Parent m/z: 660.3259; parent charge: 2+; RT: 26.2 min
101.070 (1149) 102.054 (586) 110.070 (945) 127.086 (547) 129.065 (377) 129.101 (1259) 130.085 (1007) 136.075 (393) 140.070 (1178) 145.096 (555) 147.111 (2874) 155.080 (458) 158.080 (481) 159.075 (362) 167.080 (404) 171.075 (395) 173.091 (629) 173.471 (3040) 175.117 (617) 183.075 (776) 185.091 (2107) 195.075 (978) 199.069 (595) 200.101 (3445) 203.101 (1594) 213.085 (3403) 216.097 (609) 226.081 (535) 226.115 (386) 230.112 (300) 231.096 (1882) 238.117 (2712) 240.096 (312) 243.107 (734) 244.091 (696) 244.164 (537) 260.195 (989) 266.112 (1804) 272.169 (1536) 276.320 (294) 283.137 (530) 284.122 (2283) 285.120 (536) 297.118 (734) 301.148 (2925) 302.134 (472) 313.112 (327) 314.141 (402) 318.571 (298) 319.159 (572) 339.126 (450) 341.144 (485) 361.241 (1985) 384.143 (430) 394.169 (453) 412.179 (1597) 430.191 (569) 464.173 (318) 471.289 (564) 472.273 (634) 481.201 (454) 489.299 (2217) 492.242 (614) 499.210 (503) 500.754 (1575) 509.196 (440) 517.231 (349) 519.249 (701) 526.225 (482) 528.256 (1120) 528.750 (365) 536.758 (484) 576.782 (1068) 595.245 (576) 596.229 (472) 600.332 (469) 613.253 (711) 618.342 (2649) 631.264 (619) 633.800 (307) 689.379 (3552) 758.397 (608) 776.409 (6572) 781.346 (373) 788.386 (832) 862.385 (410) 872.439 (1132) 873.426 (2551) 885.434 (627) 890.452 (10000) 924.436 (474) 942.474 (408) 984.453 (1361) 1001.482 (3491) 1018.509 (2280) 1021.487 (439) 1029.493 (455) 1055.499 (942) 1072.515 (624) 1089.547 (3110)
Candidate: ETAQNSAEQTIK
Posterior probability: 0.99
Alternative assignments: nothing close
Modified residues: none
Calculated monoisotopic mass: 1318.6365 Da
Mass error: +0.6 ppm
Measured neutral mass: 1318.637 Da
Annotated peaks:
mz,ion
890.452,y8
776.409,y7
689.379,y6
1001.482,y9-NH3
200.101,internal-AQ
213.085,b2-H2O
1089.547,y10
301.148,internal-TAQ
147.111,y1
618.342,y5
873.426,y8-NH3
284.122,b3-H2O
1018.509,y9
489.299,y4
361.241,y3
231.096,b2
412.179,b4-H2O
203.101,a2
500.754,y9-H2O++
129.101,y1-H2O
101.070,Q immonium
872.439,y8-H2O
130.085,y1-NH3
260.195,y2
243.107,internal-QN
613.253,b6-H2O
472.273,y4-NH3
173.091,internal-TA
1072.515,y10-NH3
631.264,b6
758.397,y7-H2O
102.054,a1
430.191,b4
471.289,y4-H2O
145.096,internal-TA-CO
283.137,internal-TAQ-H2O
536.758,y10-NH3++
526.225,b5-H2O
302.134,b3
600.332,y5-H2O
155.080,internal-TA-H2O
159.075,internal-SA
230.112,internal-QT

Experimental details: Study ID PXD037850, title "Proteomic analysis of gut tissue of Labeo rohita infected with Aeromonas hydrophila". Sampled organism(s): Labeo rohita. Experimental condition: material: intestine tissue; treatment: vehicle (PBS injection); time: 48 hours post infection. The digest was prepared with trypsin. Spectra from Orbitrap Fusion, fragmentation method HCD.